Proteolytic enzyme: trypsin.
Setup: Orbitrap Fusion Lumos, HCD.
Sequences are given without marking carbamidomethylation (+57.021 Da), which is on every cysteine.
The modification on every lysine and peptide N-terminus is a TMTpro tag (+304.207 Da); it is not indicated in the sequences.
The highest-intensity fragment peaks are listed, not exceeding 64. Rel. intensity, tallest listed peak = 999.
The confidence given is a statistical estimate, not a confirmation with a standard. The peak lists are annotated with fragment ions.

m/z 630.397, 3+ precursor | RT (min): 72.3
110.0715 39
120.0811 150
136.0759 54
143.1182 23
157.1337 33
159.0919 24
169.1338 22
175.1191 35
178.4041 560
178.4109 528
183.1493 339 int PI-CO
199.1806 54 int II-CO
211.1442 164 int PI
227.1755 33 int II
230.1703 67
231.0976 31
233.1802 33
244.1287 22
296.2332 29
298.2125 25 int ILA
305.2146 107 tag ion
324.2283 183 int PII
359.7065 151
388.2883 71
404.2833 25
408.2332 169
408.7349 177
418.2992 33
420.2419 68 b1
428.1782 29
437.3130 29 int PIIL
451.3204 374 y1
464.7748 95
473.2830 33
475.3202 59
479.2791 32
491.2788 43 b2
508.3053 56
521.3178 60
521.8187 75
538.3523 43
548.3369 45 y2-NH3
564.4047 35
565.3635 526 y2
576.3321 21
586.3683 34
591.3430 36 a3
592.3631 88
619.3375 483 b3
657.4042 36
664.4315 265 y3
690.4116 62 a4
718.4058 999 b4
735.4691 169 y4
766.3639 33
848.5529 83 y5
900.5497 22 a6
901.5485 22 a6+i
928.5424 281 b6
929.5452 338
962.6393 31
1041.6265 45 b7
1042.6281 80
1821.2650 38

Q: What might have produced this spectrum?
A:
1) DAQVPIILAVNK, probability 99%

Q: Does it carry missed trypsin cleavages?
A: There are none.

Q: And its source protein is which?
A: Translation initiation factor IF-2, mitochondrial (MTIF2, P46199), residues 278 to 289.

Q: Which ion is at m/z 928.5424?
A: The ion b6 gives the peak at m/z 928.5424; it corresponds to the first 6 residues (DAQVPI), charge 1+.